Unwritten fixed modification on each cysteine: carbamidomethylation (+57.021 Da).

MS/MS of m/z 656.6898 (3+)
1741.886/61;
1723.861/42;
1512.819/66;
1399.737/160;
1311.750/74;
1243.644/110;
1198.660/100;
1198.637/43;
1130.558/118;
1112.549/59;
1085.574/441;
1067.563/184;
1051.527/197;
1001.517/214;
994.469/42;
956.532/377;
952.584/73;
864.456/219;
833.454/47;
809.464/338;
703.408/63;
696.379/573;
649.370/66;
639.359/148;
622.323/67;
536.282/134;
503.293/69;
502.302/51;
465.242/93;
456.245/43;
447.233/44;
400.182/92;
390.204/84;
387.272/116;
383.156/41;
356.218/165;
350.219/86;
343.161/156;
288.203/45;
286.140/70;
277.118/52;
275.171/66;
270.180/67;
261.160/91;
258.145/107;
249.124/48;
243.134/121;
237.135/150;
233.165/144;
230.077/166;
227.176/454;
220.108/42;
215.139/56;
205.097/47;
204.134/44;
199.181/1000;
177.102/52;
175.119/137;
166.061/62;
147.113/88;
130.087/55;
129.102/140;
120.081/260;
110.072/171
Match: LLNDLGVLEHSQLAW[Trp->Kynurenin]QK
ID confidence: very likely
Also possible: none close
Modifications: oxidation to kynurenine on W15; Elemental formula: C88H142N24O27; Error: -0.0 ppm; Intensity explained: 45%; Protein match: Transmembrane protein 214 (LOC118265770, A0A9R0DPU6); Protein positions: 496-512; Observed mass: 1967.048 Da; Order not shown by the fragments: N3-D4, G6-V7, S11-Q12
Peaks accounted for:
1741.886/61 <y15>;
1723.861/42 <?>;
1512.819/66 <y13>;
1399.737/160 <y12>;
1311.750/74 <?>;
1243.644/110 <y10>;
1198.660/100 <?>;
1198.637/43 <?>;
1130.558/118 <y9>;
1112.549/59 <y9-18>;
1085.574/441 <?>;
1067.563/184 <?>;
1051.527/197 <?>;
1001.517/214 <y8>;
994.469/42 <?>;
956.532/377 <?>;
952.584/73 <?>;
864.456/219 <y7>;
833.454/47 <?>;
809.464/338 <?>;
703.408/63 <?>;
696.379/573 <?>;
649.370/66 <y5>;
639.359/148 <?>;
622.323/67 <y10^2>;
536.282/134 <y4>;
503.293/69 <?>;
502.302/51 <?>;
465.242/93 <y3>;
456.245/43 <b4>;
447.233/44 <y3-18>;
400.182/92 <NDLG internal>;
390.204/84 <?>;
387.272/116 <?>;
383.156/41 <?>;
356.218/165 <?>;
350.219/86 <?>;
343.161/156 <LND internal>;
288.203/45 <?>;
286.140/70 <DLG internal>;
277.118/52 <?>;
275.171/66 <y2>;
270.180/67 <LGV internal>;
261.160/91 <?>;
258.145/107 <y2-17>;
249.124/48 <?>;
243.134/121 <?>;
237.135/150 <?>;
233.165/144 <?>;
230.077/166 <?>;
227.176/454 <b2>;
220.108/42 <?>;
215.139/56 <?>;
205.097/47 <?>;
204.134/44 <?>;
199.181/1000 <a2>;
177.102/52 <?>;
175.119/137 <?>;
166.061/62 <?>;
147.113/88 <y1>;
130.087/55 <y1-17>;
129.102/140 <y1-18>;
120.081/260 <?>;
110.072/171 <immonium H>

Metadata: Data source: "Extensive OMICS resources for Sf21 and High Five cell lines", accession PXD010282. The study covers Spodoptera frugiperda and Trichoplusia ni. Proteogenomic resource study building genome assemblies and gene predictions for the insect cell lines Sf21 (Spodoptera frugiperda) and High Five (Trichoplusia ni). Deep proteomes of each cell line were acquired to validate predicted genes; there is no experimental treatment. Experimental condition: strain: Sf21; material: cells; extract: tryptic peptides, high pH reversed-phase prefractionated; method: MaxQuant Andromeda peak list, HCD FTMS. Proteolytic enzyme: trypsin. Fragment m/z values are singly charged equivalents where a charge could be assigned, and as recorded otherwise.